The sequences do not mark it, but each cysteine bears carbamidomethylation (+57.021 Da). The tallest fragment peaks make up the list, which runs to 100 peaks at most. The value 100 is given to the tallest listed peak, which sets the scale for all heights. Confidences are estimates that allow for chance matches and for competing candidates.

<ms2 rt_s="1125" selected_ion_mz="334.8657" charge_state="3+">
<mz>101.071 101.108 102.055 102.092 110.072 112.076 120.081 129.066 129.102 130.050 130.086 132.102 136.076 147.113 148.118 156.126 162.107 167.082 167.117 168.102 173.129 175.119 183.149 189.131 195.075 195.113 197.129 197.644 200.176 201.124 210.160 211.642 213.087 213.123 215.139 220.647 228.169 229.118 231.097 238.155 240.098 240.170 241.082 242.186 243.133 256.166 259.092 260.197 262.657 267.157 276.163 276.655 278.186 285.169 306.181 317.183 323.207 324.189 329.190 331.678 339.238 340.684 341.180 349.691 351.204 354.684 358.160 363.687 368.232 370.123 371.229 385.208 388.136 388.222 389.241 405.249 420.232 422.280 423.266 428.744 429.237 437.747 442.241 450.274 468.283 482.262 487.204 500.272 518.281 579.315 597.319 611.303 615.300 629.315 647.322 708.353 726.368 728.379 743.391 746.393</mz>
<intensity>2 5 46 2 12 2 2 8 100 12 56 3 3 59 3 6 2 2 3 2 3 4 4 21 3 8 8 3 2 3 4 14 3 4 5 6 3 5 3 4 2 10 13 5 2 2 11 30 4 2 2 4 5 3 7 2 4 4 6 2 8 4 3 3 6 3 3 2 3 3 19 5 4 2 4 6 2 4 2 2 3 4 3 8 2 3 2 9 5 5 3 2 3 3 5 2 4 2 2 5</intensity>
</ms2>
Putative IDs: {"KKVEEELK": 0.99}
Mods: none; Chemical formula: C44H79N11O15; Monoisotopic mass: 1001.5757 Da; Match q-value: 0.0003; Measured neutral mass: 1001.575 Da; Residues the ladder does not order: none
Fragment assignments:
y1	147.113
y2	260.197
y3	389.241
y4	518.281
y5	647.322
y6	746.393
y7++	437.747
b2++	129.102
b6	743.391
b7++	428.744
y1-NH3	130.086
y2-H2O	242.186
y3-H2O	371.229
y4-H2O	500.272
y5-H2O	629.315
y6-H2O	728.379
y7-NH3++	429.237
b2-NH3	240.170
b3-NH3	339.238
b4-NH3	468.283
b5-NH3	597.319
b6-NH3	726.368
b6-NH3++	363.687
b7-NH3++	420.232
a1	101.108
parent-NH3+++	329.190
internal-KV-CO	200.176
internal-VE-CO	201.124
internal-EL-CO	215.139
internal-KV	228.169
internal-VE	229.118
internal-EE-CO	231.097
internal-EE-H2O	241.082
internal-EL	243.133
internal-EE	259.092
internal-VEE	358.160
internal-EEE-H2O	370.123
internal-EEE	388.136
internal-VEEE	487.204
imm E	102.055
y1 isotope	148.118

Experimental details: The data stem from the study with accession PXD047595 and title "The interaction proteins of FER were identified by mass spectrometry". organism=Arabidopsis thaliana. The sample: genotype: FER-GFP transgenic; treatment: FER-GFP pull-down. Peptides were generated by digestion with trypsin. The spectra come from Q Exactive Plus, and fragmentation was by HCD.